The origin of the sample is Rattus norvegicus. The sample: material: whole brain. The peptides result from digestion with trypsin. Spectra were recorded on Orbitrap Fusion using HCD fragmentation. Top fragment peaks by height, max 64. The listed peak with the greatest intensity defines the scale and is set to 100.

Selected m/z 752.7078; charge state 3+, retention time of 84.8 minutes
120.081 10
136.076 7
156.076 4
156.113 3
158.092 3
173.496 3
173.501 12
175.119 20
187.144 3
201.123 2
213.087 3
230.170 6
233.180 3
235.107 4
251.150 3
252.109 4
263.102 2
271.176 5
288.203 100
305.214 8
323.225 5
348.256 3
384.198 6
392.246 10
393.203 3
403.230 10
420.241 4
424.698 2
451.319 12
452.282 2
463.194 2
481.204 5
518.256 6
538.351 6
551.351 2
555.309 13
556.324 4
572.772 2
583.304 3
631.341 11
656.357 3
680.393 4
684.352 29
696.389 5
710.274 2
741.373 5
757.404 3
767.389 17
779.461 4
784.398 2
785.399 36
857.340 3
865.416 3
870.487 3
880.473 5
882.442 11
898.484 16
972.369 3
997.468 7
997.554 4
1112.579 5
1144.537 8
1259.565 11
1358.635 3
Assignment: (tmtpro)-SYETLVDFDNHLDDIR
Match confidence: firm
Could also be: nothing close
Mods: a TMTpro tag on the N-terminus | Precursor error: -0.7 ppm | Matched intensity: 76% | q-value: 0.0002 | From protein: ER membrane protein complex subunit 8 (Emc8, Q5FVL2) | Protein's organism: Rattus norvegicus | Residues whose order the peaks leave open: N10-H11
What each peak is: 120.081 -> imm. F, 136.076 -> imm. Y, 158.092 -> y1-NH3, 175.119 -> y1, 235.107 -> internal DF-CO, 251.150 -> internal HL, 252.109 -> internal NH, 263.102 -> internal DF, 271.176 -> y2-NH3, 288.203 -> y2, 305.214 -> whole tag, 392.246 -> b1, 403.230 -> y3, 481.204 -> internal HLDD, 518.256 -> y4, 555.309 -> b2, 572.772 -> y9++, 631.341 -> y5, 656.357 -> a3, 684.352 -> b3, 757.404 -> a4, 767.389 -> b4-H2O, 785.399 -> b4, 865.416 -> y7-NH3, 870.487 -> a5, 880.473 -> b5-H2O, 882.442 -> y7, 898.484 -> b5, 997.468 -> y8, 997.554 -> b6, 1112.579 -> b7, 1144.537 -> y9, 1259.565 -> y10, 1358.635 -> y11